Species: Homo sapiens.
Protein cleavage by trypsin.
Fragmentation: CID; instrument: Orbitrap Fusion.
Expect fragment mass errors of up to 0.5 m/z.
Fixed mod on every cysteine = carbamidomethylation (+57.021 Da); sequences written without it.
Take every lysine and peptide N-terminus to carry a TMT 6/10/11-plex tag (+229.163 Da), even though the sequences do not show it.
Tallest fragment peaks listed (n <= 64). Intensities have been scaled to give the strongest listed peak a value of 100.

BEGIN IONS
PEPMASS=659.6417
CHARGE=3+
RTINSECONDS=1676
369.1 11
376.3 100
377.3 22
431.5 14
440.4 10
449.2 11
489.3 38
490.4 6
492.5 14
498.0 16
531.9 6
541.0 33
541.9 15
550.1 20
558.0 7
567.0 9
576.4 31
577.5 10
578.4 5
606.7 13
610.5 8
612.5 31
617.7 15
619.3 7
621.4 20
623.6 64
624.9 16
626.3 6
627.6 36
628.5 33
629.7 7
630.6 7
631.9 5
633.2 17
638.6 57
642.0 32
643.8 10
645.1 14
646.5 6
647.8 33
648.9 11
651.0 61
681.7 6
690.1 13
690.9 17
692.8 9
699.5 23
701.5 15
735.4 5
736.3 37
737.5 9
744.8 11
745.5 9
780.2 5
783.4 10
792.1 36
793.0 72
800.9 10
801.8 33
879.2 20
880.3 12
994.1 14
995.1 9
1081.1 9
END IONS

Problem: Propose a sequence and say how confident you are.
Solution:
1. NSM(+15.99)DSVDSCCSLK: 99%

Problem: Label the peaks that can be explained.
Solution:
* 376.3 = y1
* 377.3 = y1 M+1
* 440.4 = b6(2+)
* 489.3 = y2
* 490.4 = y2 M+1
* 492.5 = y6(2+)
* 498.0 = b7(2+)
* 550.1 = y7(2+)
* 576.4 = y3
* 577.5 = y3 M+1
* 612.5 = b9-H2O(2+)
* 621.4 = b9(2+)
* 701.5 = b10(2+)
* 736.3 = y4
* 737.5 = y4 M+1
* 744.8 = b11(2+)
* 780.2 = b5
* 801.8 = b12(2+)